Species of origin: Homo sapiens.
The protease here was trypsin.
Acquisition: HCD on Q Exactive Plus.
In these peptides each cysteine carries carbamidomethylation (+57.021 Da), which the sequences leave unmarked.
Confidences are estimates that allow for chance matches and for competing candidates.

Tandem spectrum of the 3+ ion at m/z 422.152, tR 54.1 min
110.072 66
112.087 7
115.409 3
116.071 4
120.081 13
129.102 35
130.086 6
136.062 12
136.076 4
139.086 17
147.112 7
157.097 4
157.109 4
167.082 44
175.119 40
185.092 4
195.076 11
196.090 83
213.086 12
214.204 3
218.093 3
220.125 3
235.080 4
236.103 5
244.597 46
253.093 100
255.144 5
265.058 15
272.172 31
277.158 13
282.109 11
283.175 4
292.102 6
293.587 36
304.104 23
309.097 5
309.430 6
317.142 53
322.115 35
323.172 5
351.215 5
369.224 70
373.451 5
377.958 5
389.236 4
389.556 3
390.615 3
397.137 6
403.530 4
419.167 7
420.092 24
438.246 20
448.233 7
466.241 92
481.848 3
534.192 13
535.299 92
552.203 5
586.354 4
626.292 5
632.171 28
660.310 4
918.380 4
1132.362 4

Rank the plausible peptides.
HDS[Phospho]PDPS[Phospho]PPR
How sure: very high, 99%
Close rivals: none in contention

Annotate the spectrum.
253.093 b2+; 535.299 y5-H3PO4+; 369.224 y3+; 110.072 Imm-H; 317.142 y5++; 175.119 y1+; 322.115 b3-H3PO4+; 272.172 y2+; 632.171 b5+; 420.092 b3+; 438.246 y4-H3PO4+; 265.058 int(S[Phospho]P); 534.192 b5-H3PO4+; 213.086 int(PD); 112.087 Imm-R-NH3; 419.167 b4-H3PO4+; 351.215 y3-H2O+; 255.144 y2-NH3+; 235.080 b2-H2O+; 157.109 y1-H2O+; 185.092 int(PD-CO)